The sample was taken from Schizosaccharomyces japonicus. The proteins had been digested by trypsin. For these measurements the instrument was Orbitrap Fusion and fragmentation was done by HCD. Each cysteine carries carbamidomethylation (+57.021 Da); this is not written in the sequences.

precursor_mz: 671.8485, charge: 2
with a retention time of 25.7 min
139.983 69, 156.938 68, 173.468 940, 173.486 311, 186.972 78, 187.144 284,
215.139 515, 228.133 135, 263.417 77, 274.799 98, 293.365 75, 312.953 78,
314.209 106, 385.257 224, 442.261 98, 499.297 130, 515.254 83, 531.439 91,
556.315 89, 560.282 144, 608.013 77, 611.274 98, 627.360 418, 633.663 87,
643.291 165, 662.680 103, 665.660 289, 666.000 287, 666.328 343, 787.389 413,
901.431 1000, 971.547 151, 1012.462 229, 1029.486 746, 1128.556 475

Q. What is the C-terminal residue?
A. Arginine [R].

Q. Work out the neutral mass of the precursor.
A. 1341.682 Da [(m/z − 1.00728) × 2].

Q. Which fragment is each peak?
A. y8+ = 901.431, y9+ = 1029.486, b2+ = 215.139, y10+ = 1128.556, y6+ = 627.360, y7+ = 787.389, a2+ = 187.144, y9-NH3+ = 1012.462, y3+ = 385.257, internal VQ = 228.133, y4+ = 499.297, b3+ = 314.209, b4+ = 442.261, b5+ = 556.315, y9++ = 515.254

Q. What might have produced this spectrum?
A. TLVQNCGANPIR
Probability: 99%

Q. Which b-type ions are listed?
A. b2, b3, b4 and b5.

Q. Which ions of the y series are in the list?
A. y3, y4, y6, y7, y8, y9 and y10.

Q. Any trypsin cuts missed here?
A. No site was missed.

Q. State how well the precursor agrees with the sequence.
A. By calculation the m/z is 671.8484, which means an error of +0.1 ppm.